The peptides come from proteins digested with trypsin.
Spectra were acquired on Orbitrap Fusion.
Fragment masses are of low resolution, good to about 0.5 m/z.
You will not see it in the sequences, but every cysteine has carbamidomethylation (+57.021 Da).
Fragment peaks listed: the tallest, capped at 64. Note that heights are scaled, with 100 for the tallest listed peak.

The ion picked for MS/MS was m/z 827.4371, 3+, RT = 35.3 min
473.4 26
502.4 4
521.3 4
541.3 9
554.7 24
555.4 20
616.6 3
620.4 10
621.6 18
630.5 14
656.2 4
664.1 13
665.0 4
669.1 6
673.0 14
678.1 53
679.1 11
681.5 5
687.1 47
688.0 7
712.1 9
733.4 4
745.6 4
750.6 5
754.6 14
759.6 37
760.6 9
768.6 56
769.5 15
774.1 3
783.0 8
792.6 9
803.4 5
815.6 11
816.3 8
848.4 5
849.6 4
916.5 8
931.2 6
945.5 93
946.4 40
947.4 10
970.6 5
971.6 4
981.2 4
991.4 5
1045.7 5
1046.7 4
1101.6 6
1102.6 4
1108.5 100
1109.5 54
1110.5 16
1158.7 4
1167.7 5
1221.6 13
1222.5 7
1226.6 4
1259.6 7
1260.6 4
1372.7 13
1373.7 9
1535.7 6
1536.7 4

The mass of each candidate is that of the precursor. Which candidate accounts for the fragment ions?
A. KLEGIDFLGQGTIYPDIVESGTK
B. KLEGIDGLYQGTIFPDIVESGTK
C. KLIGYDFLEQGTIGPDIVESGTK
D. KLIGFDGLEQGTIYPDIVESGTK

A

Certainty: very strong, 99%
What each peak is: 473.4 [y9^2]; 521.3 [y5]; 541.3 [b5]; 554.7 [y10^2]; 620.4 [y6]; 621.6 [b12-H2O^2]; 630.5 [b12^2]; 656.2 [b6]; 678.1 [b13-H2O^2]; 687.1 [b13^2]; 733.4 [y7]; 754.6 [y14^2]; 759.6 [b14-H2O^2]; 768.6 [b14^2]; 774.1 [y15-H2O^2]; 783.0 [y15^2]; 803.4 [b7]; 848.4 [y8]; 916.5 [b8]; 931.2 [b17^2]; 945.5 [y9]; 946.4 [y9 iso1]; 970.6 [y18^2]; 1101.6 [b10]; 1102.6 [b10 iso1]; 1108.5 [y10]; 1109.5 [y10 iso1]; 1221.6 [y11]; 1222.5 [y11 iso1]; 1259.6 [b12]; 1260.6 [b12 iso1]; 1372.7 [b13]; 1373.7 [b13 iso1]; 1535.7 [b14]; 1536.7 [b14 iso1]